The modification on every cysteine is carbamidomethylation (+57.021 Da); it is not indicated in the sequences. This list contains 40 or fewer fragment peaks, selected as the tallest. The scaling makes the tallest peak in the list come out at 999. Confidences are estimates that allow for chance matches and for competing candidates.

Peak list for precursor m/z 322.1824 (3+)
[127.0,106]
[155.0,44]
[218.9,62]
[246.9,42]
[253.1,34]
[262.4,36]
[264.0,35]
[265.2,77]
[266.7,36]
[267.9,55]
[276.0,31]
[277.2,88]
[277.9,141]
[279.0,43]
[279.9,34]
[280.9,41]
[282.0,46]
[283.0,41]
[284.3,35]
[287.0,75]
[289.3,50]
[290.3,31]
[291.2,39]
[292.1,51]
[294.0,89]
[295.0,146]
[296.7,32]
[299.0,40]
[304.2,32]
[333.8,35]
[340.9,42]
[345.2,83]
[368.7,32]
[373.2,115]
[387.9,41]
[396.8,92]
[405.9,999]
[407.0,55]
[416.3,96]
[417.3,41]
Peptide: GPGSHLAAVR
Confidence: 95%
Modifications: none | Chemical formula: C41H69N15O12 | Calculated mass: 963.5250 Da | Matched intensity: 42% | Cleavages seen: 3 of 9 | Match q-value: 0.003 | Neutral mass: 963.525 Da | Cleavage: one end was not made by the enzyme | Stretches of unproven order: G1-P2, G3-L6, A8-R10
Labelled peaks: {"y8++": 405.9, "a2": 127.0, "y4": 416.3, "y8-H2O++": 396.8, "y3": 345.2}

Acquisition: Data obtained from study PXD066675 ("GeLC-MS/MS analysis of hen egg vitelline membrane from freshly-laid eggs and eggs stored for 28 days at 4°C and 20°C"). This sample is of Gallus gallus origin. Conditions of this sample: strain: Lohmann Tradition laying hens; material: egg vitelline membrane; time: 28 days storage; treatment: storage at 20 °C. Digestion was done with trypsin. Instrument | LTQ Orbitrap Velos. Fragment tolerance: 0.5 m/z.